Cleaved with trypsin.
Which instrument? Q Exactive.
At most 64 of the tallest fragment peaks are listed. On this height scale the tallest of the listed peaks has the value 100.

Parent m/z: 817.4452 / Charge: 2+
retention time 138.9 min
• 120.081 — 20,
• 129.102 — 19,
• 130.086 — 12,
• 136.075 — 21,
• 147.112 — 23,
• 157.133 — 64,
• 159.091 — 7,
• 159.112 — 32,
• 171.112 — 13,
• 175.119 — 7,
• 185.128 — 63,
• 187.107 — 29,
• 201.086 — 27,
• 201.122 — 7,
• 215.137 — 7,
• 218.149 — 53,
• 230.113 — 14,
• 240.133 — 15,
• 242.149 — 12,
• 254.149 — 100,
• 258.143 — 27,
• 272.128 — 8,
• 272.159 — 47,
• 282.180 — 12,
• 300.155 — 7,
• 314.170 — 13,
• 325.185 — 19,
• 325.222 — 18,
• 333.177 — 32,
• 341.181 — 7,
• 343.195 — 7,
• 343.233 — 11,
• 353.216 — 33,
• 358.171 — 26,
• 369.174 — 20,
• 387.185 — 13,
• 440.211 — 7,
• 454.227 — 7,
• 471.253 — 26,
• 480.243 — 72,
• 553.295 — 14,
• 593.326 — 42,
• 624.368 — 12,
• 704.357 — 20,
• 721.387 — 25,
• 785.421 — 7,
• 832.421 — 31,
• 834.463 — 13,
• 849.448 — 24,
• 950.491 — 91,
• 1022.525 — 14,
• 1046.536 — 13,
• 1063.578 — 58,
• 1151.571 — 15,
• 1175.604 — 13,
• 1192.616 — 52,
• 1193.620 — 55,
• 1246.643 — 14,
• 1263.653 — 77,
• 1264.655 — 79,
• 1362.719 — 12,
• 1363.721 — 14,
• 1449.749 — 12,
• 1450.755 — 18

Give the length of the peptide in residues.
The peptide is 15 residues long.

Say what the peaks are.
147.112 [y1 +K] | 218.149 [y2 +A] | 333.177 [y3 +D] | 480.243 [y4 +F] | 593.326 [y5 +I] | 721.387 [y6 +Q] | 849.448 [y7 +Q] | 950.491 [y8 +T] | 1063.578 [y9 +L] | 1192.616 [y10 +E] | 1263.653 [y11 +A] | 1362.719 [y12 +V] | 1449.749 [y13 +S] | 185.128 [b2 +AL] | 272.159 [b3 +S] | 129.102 [y1-H2O] | 130.086 [y1-NH3] | 201.122 [y2-NH3] | 704.357 [y6-NH3] | 832.421 [y7-NH3] | 254.149 [b3-H2O] | 353.216 [b4-H2O] | 553.295 [b6-H2O] | 157.133 [a2] | 159.112 [internal SV-CO] | 171.112 [internal VA] | 187.107 [internal SV] | 201.086 [internal AE] | 215.137 [internal LT] | 230.113 [internal TQ] | 240.133 [internal SVA-H2O] | 242.149 [internal QI] | 258.143 [internal SVA] | 300.155 [internal VAE] | 314.170 [internal AEL] | 325.185 [internal LTQ-H2O] | 343.195 [internal LTQ] | 358.171 [internal TQQ] | 387.185 [internal SVAE] | 471.253 [internal LTQQ] | 120.081 [immonium F] | 1193.620 [y10 M+1] | 1264.655 [y11 M+1] | 1363.721 [y12 M+1] | 1450.755 [y13 M+1]

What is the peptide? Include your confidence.
- ALSVAELTQQIFDAK - 99%

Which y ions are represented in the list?
y1, y2, y3, y4, y5, y6, y7, y8, y9, y10, y11, y12 and y13.

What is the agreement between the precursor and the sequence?
The m/z calculates to 817.4434, so the error is +2.2 ppm.

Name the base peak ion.
The identity of the m/z 254.149 peak is b3-H2O: the first 3 residues (ALS), charge 1+ after loss of water.

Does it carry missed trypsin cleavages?
The peptide contains none.